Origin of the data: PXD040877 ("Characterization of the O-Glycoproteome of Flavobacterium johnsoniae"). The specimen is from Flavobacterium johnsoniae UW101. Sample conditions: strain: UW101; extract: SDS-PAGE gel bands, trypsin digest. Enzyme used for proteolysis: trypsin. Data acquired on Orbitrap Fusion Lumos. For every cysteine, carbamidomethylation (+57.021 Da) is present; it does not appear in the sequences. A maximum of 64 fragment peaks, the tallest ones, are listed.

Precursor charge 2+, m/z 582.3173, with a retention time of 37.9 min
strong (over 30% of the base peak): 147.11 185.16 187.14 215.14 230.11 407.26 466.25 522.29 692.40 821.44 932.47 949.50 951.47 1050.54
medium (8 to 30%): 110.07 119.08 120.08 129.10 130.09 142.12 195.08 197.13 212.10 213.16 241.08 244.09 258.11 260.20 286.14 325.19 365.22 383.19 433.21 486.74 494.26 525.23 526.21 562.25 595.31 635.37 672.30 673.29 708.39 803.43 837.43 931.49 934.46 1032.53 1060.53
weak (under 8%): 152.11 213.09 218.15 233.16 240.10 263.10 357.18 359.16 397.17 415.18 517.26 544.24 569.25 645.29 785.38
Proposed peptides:
* ITQEGLDFIK, secure, 99%
Molecular formula: C53H86N12O17 | Calculated monoisotopic mass: 1162.6234 Da | Mass error: -2.9 ppm | Intensity explained: 64% | Backbone bonds with an ion: 9 of 9 | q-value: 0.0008 | Source protein: DNA helicase RecQ (Fjoh_0281, A5FNA4) | Location: 496-505 | Precursor neutral mass: 1162.620 Da
Fragment annotation:
120.08	immonium F
129.10	y1-H2O
130.09	y1-NH3
147.11	y1
187.14	a2
197.13	b2-H2O
212.10	TQ-H2O internal
215.14	b2
230.11	TQ internal
240.10	QE-H2O internal
258.11	QE internal
260.20	y2
263.10	DF internal
286.14	GLD internal
325.19	b3-H2O
359.16	TQE internal
407.26	y3
415.18	EGLD internal
433.21	GLDF internal
466.25	y8-H2O²⁺
517.26	y9-NH3²⁺
522.29	y4
635.37	y5
692.40	y6
803.43	y7-H2O
821.44	y7
931.49	y8-H2O
932.47	y8-NH3
949.50	y8
1032.53	y9-H2O
1050.54	y9